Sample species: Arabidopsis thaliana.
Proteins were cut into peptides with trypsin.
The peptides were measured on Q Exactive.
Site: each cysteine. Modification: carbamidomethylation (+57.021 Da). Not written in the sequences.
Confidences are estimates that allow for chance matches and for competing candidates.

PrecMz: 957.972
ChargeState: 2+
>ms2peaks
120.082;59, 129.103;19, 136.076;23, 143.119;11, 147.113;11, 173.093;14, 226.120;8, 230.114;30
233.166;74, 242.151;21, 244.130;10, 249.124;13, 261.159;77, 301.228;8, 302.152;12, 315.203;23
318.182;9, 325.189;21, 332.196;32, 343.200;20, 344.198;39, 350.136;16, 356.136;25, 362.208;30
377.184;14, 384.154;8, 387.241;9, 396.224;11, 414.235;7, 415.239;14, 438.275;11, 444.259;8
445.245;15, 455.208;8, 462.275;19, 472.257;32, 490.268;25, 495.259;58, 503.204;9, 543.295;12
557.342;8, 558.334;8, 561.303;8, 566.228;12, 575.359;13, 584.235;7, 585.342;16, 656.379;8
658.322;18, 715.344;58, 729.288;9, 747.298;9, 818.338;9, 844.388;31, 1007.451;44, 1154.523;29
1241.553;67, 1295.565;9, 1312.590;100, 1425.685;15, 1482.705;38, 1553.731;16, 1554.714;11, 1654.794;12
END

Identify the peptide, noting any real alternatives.
LFTAGIASFYEGYYANK (0.99)

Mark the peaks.
  120.082 Imm-F
  129.103 y1-H2O
  136.076 Imm-Y
  147.113 y1
  173.093 internal TA
  230.114 internal TAG
  233.166 a2
  242.151 internal AGI
  244.130 y2-NH3
  249.124 internal FT
  261.159 b2
  332.196 y3
  343.200 internal TAGI
  344.198 b3-H2O
  350.136 internal YEG
  362.208 b3
  377.184 internal FTAG
  384.154 internal GYY
  415.239 b4-H2O
  462.275 a5
  472.257 b5-H2O
  490.268 b5
  495.259 y4
  585.342 b6-H2O
  656.379 b7-H2O
  658.322 y5
  715.344 y6
  844.388 y7
  1007.451 y8
  1154.523 y9
  1241.553 y10
  1295.565 y11-NH3
  1312.590 y11
  1425.685 y12
  1482.705 y13
  1553.731 y14
  1654.794 b15

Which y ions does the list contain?
y1, y3, y4, y5, y6, y7, y8, y9, y10, y11, y12, y13 and y14.

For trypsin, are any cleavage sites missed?
There are none.

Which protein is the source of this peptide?
Monodehydroascorbate reductase 2 (MDAR2, Q93WJ8), residues 203 to 219 (other genes whose proteins hold it: 2).

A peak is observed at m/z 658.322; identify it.
Ion: y5. m/z: 658.322. Corresponds to the last 5 residues (YYANK), charge 1+.